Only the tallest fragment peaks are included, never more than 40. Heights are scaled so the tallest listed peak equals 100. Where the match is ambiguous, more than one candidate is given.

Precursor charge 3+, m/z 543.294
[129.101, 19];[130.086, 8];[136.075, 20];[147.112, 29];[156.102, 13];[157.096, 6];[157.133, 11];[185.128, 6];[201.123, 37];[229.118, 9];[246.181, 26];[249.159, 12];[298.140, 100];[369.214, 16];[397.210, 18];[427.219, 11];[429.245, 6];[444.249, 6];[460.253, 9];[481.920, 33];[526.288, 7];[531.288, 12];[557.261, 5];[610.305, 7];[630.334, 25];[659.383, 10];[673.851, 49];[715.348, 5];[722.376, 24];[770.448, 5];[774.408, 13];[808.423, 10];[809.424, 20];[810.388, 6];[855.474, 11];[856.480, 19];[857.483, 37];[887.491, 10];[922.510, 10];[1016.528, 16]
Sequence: LAPSSGVEIDKAEVGR (very high, 99%)
Modified residues: none
Monoisotopic mass: 1626.8577 Da
Explained intensity: 34%
From protein: Leucine rich repeat protein (TGME49_313370, A0A125YQX7)
Precursor neutral mass: 1626.860 Da
Stretches of unproven order: L1-A2, S5-V7, E13-R16
Annotated peaks: 157.133 a2+ | 185.128 b2+ | 369.214 b4+ | 444.249 y8++ | 460.253 y4+ | 481.920 y14+++ | 531.288 y5+ | 630.334 y12++ | 659.383 y6+ | 673.851 y13++ | 722.376 y14++ | 774.408 y7+ | 887.491 y8+ | 1016.528 y9+

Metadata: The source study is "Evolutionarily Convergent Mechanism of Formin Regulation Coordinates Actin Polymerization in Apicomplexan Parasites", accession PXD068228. The sample under study is from Toxoplasma gondii ME49. Experimental condition: strain: ME49; extract: in-gel tryptic digest. Protease: trypsin. Measured on Orbitrap Eclipse.